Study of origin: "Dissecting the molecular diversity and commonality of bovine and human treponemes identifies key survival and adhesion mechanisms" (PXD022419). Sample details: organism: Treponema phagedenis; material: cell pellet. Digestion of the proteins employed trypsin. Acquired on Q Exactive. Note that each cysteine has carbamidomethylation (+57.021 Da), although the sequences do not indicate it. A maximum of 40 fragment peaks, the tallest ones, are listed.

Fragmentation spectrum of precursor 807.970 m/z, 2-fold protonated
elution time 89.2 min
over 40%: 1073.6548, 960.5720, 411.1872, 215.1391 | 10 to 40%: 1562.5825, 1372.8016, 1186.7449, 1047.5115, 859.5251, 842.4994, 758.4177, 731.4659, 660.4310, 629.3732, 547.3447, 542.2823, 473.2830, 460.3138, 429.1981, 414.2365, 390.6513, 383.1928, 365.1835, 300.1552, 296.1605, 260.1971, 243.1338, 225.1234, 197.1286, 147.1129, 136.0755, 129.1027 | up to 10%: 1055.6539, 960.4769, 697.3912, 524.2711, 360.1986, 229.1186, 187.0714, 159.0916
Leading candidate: EIADILTQALSTVIK (confident, 99%)
PTMs: none
Calculated mass: 1613.9240 Da
Cleavages seen: 11 of 14
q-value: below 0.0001
Precursor neutral mass: 1613.925 Da
Order taken from the database: E1-I2, A3-D4, T12-V13
Ions assigned: 147.11 (y(1)) | 260.20 (y(2)) | 460.31 (y(4)) | 547.34 (y(5)) | 660.43 (y(6)) | 731.47 (y(7)) | 859.53 (y(8)) | 960.57 (y(9)) | 1073.65 (y(10)) | 1186.74 (y(11)) | 1372.80 (y(13)) | 243.13 (b(2)) | 429.20 (b(4)) | 542.28 (b(5)) | 129.10 (y(1)-H2O) | 842.50 (y(8)-NH3) | 1055.65 (y(10)-H2O) | 225.12 (b(2)-H2O) | 296.16 (b(3)-H2O) | 411.19 (b(4)-H2O) | 524.27 (b(5)-H2O) | 215.14 (a(2)) | 187.07 (internal-AD) | 229.12 (internal-DI) | 300.16 (internal-IAD) | 414.24 (internal-LTQA)
Likely also present: LKEVSVDKFETEGTWNVSMSSDEGVIQGR [z=4] - 360.20 (y(3)) | 473.28 (y(4)) | 629.37 (y(6)) | 758.42 (y(7)) | 960.48 (y(9)) | 1047.51 (y(10))